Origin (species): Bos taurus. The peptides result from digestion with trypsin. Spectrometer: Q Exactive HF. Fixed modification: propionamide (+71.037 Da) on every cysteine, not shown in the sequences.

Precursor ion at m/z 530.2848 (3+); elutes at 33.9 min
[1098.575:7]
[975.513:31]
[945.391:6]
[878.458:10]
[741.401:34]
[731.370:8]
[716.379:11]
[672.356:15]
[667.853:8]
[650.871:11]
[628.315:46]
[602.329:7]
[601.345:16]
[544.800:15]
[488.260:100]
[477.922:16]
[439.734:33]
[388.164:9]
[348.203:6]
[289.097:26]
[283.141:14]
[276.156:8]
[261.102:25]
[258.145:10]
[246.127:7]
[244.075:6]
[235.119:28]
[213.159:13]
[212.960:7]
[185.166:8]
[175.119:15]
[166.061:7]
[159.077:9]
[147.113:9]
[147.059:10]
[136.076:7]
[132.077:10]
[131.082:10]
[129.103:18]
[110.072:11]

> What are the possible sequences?
- NCVILPHIGSATHR 0.99

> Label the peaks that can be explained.
488.26  y9(2+)
628.32  y6
741.40  y7
439.73  y8(2+)
975.51  y9
235.12  internal-PH
289.10  b2
261.10  a2
601.35  y11(2+)
544.80  y10(2+)
175.12  y1
213.16  internal-VI
110.07  imm. H
650.87  y12(2+)
878.46  y8
131.08  internal-SA-CO
258.15  internal-IGS
388.16  b3
159.08  internal-SA
185.17  internal-VI-CO
348.20  internal-LPH